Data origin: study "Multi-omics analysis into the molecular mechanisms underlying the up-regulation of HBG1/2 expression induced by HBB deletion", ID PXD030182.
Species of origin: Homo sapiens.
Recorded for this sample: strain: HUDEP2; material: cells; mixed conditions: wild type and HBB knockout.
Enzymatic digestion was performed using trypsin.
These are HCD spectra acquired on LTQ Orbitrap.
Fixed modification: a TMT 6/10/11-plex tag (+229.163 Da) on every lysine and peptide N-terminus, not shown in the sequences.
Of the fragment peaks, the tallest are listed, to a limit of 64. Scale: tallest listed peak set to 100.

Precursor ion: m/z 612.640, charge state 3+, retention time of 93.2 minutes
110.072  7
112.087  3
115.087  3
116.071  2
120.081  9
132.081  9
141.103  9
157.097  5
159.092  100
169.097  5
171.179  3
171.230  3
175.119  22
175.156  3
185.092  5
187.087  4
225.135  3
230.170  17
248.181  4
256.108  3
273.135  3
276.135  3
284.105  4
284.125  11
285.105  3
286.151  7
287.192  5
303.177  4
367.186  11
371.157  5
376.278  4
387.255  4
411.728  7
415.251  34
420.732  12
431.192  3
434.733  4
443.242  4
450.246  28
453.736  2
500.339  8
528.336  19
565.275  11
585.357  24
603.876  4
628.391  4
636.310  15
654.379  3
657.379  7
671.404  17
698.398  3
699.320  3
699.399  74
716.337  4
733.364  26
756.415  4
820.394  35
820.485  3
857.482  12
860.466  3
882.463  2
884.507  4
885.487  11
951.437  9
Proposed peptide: GQLGNWMSPADFQR, 99%
Mods: only the fixed ones; Share of listed intensity explained: 81%; Cleavages seen: 13 of 13; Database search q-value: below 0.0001; From protein: Phosphoenolpyruvate carboxykinase [GTP], mitochondrial (PCK2, Q16822); Residues: 129-142; Neutral mass: 1834.898 Da
What each peak is:
110.072  7 <n/a>
112.087  3 <imm(R-NH3)>
115.087  3 <n/a>
116.071  2 <n/a>
120.081  9 <imm(F)>
132.081  9 <n/a>
141.103  9 <internal PA-CO>
157.097  5 <internal SP-CO>
159.092  100 <imm(W)>
169.097  5 <internal PA>
171.179  3 <n/a>
171.230  3 <n/a>
175.119  22 <y1>
175.156  3 <n/a>
185.092  5 <internal SP>
187.087  4 <n/a>
225.135  3 <n/a>
230.170  17 <intact tag>
248.181  4 <n/a>
256.108  3 <n/a>
273.135  3 <n/a>
276.135  3 <internal FQ>
284.105  4 <n/a>
284.125  11 <internal PAD>
285.105  3 <n/a>
286.151  7 <y2-NH3>
287.192  5 <b1>
303.177  4 <y2>
367.186  11 <y6++>
371.157  5 <internal SPAD>
376.278  4 <n/a>
387.255  4 <a2>
411.728  7 <n/a>
415.251  34 <b2>
420.732  12 <n/a>
431.192  3 <internal PADF>
434.733  4 <n/a>
443.242  4 <n/a>
450.246  28 <y3>
453.736  2 <n/a>
500.339  8 <a3>
528.336  19 <b3>
565.275  11 <y4>
585.357  24 <b4>
603.876  4 <n/a>
628.391  4 <n/a>
636.310  15 <y5>
654.379  3 <n/a>
657.379  7 <n/a>
671.404  17 <a5>
698.398  3 <n/a>
699.320  3 <n/a>
699.399  74 <b5>
716.337  4 <y6-NH3>
733.364  26 <y6>
756.415  4 <n/a>
820.394  35 <y7>
820.485  3 <n/a>
857.482  12 <a6>
860.466  3 <n/a>
882.463  2 <n/a>
884.507  4 <n/a>
885.487  11 <b6>
951.437  9 <y8>